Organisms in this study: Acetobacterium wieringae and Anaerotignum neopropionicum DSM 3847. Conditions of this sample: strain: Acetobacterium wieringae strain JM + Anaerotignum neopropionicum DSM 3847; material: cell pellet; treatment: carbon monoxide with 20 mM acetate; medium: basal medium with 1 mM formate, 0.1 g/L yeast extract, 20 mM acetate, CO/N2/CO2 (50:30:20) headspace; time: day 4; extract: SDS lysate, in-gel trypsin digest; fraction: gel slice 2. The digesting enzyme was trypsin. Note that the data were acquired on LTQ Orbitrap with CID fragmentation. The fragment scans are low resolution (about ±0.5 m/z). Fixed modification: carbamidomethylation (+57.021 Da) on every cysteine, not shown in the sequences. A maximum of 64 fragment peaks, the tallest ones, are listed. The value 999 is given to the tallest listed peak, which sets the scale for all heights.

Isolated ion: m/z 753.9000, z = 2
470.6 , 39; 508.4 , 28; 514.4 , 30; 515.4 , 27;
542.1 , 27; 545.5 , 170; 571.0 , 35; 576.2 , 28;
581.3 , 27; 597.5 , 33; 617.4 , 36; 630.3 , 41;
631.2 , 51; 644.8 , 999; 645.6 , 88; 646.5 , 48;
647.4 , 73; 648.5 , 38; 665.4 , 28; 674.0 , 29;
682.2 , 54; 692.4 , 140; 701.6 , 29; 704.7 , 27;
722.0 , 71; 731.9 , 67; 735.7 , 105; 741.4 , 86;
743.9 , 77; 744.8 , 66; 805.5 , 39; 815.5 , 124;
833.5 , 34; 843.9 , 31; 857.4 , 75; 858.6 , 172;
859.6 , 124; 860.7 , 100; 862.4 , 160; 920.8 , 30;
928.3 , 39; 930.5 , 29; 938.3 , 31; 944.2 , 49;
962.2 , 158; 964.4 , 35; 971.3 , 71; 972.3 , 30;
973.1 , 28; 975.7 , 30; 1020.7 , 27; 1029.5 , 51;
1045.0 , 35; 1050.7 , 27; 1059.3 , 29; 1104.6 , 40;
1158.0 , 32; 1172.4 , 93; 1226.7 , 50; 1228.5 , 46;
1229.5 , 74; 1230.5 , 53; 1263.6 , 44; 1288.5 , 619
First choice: AM[Oxidation]PSELGLFPITSK, almost certain, 99%
PTMs: oxidation on M2
Intensity explained: 50%
Backbone bonds with an ion: 7 of 13
Neutral mass: 1505.785 Da
Matched peaks:
470.6 , 39 (unassigned); 508.4 , 28 (unassigned); 514.4 , 30 (unassigned); 515.4 , 27 (unassigned);
542.1 , 27 (unassigned); 545.5 , 170 (y5); 571.0 , 35 (unassigned); 576.2 , 28 (unassigned);
581.3 , 27 (unassigned); 597.5 , 33 (unassigned); 617.4 , 36 (a6); 630.3 , 41 (unassigned);
631.2 , 51 (unassigned); 644.8 , 999 (y12++); 645.6 , 88 (unassigned); 646.5 , 48 (unassigned);
647.4 , 73 (unassigned); 648.5 , 38 (unassigned); 665.4 , 28 (unassigned); 674.0 , 29 (unassigned);
682.2 , 54 (unassigned); 692.4 , 140 (y6); 701.6 , 29 (unassigned); 704.7 , 27 (unassigned);
722.0 , 71 (unassigned); 731.9 , 67 (unassigned); 735.7 , 105 (unassigned); 741.4 , 86 (unassigned);
743.9 , 77 (unassigned); 744.8 , 66 (unassigned); 805.5 , 39 (y7); 815.5 , 124 (b8);
833.5 , 34 (unassigned); 843.9 , 31 (unassigned); 857.4 , 75 (unassigned); 858.6 , 172 (unassigned);
859.6 , 124 (unassigned); 860.7 , 100 (unassigned); 862.4 , 160 (y8); 920.8 , 30 (unassigned);
928.3 , 39 (unassigned); 930.5 , 29 (unassigned); 938.3 , 31 (unassigned); 944.2 , 49 (unassigned);
962.2 , 158 (b9); 964.4 , 35 (unassigned); 971.3 , 71 (unassigned); 972.3 , 30 (unassigned);
973.1 , 28 (unassigned); 975.7 , 30 (unassigned); 1020.7 , 27 (unassigned); 1029.5 , 51 (unassigned);
1045.0 , 35 (unassigned); 1050.7 , 27 (unassigned); 1059.3 , 29 (unassigned); 1104.6 , 40 (y10);
1158.0 , 32 (unassigned); 1172.4 , 93 (b11); 1226.7 , 50 (unassigned); 1228.5 , 46 (unassigned);
1229.5 , 74 (unassigned); 1230.5 , 53 (unassigned); 1263.6 , 44 (unassigned); 1288.5 , 619 (y12)